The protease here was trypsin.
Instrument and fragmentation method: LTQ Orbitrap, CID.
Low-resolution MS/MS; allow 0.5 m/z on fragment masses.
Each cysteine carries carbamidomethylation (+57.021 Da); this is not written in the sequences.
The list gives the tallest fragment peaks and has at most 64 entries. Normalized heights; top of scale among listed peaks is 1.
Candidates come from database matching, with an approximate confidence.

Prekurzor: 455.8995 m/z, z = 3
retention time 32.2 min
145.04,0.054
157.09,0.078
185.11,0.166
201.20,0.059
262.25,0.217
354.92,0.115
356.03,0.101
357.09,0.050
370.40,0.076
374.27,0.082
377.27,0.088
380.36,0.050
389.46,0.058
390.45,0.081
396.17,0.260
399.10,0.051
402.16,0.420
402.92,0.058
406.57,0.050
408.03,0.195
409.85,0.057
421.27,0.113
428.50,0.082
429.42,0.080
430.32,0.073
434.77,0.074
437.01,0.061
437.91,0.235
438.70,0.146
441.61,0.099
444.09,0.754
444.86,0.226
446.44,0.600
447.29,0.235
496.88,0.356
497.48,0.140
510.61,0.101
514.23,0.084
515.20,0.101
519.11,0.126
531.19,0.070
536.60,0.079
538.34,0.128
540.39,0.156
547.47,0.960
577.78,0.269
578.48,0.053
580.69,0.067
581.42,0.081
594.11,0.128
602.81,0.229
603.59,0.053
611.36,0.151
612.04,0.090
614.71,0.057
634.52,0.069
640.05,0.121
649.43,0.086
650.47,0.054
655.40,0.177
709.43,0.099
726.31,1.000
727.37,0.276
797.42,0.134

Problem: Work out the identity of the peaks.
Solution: 547.47: y10++; 446.44: y4; 402.16: b8-H2O++ or y11-H2O+++; 496.88: y9++; 447.29: y4 isotope; 611.36: y11++; 640.05: y12++; 374.27: b4; 157.09: y1-H2O; 145.04: b2

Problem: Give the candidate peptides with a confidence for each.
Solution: SGQTGM[Oxidation]DKVGTLR (0.99)

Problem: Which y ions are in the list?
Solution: y4, y9, y10, y11 and y12.